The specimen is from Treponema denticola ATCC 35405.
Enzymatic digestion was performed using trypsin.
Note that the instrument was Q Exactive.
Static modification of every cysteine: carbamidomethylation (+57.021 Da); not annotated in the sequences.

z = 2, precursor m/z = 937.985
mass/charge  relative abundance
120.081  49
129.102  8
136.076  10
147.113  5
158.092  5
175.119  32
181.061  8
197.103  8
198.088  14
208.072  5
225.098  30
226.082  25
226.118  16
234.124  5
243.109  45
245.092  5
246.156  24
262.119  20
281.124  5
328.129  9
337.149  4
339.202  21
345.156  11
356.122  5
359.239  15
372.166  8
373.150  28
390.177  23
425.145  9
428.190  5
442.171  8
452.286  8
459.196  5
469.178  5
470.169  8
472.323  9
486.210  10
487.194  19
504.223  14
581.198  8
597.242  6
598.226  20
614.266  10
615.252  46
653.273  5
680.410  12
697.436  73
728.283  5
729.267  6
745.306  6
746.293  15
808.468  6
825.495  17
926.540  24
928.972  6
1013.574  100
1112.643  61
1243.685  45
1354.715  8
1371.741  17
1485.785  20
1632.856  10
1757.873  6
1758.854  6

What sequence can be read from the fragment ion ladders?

Precursor m/z 937.985, charge 2+, neutral mass 1873.955 Da.

y ions read from the C-terminal end; the starting point is water plus a proton (19.018):
y1 175.119: +156.101 = R
y2 246.156: +71.037 = A
y3 359.239: +113.083 = L/I
y4 472.323: +113.084 = L/I
y6 697.436: +225.113 = a gap that fits P + Q (order open)
y7 825.495: +128.059 = Q
y8 926.540: +101.045 = T
y9 1013.574: +87.034 = S
y10 1112.643: +99.069 = V
y11 1243.685: +131.042 = M
y12 1371.741: +128.056 = Q
y13 1485.785: +114.044 = N
y14 1632.856: +147.071 = F
MH+ exceeds the last y ion by 242.11, corresponding to a gap that fits E + L/I, or N + Q (order open)

b series, N-terminal end first, starting from the mass of a proton (1.007):
b2 243.109: +242.102 = a gap that fits N + Q (order open)
b3 390.177: +147.068 = F
b4 504.223: +114.046 = N

Reading, N- to C-terminus: <242.102>FNQMVSTQ<225.113>LLAR (unresolved stretches are given as masses). L stands for leucine or isoleucine, which have the same mass.

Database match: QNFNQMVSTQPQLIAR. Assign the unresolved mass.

The gap of 242.102 is QN, calculated 242.102.
The gap of 225.113 is PQ, calculated 225.111.
Peptide mass: 1873.947 Da (calculated).

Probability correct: 99%
Ions assigned:
y(9) 1013.574
y(6) 697.436
y(10) 1112.643
imm F 120.081
b(5)-NH3 615.252
y(11) 1243.685
b(2) 243.109
y(1) 175.119
b(2)-H2O 225.098
b(3)-NH3 373.150
b(2)-NH3 226.082
y(8) 926.540
y(2) 246.156
b(3) 390.177
internal PQL 339.202
y(13) 1485.785
internal NF 262.119
b(4)-NH3 487.194
y(12) 1371.741
y(7) 825.495
internal QP 226.118
b(6)-NH3 746.293
y(3) 359.239
b(4) 504.223
y(6)-NH3 680.410
b(5)-H2O 614.266
y(14) 1632.856
b(4)-H2O 486.210
y(4) 472.323
internal PQLI 452.286
y(12)-NH3 1354.715
b(3)-H2O 372.166
b(6)-H2O 745.306
p-H2O++ 928.972
y(7)-NH3 808.468
y(1)-NH3 158.092
internal NF-CO 234.124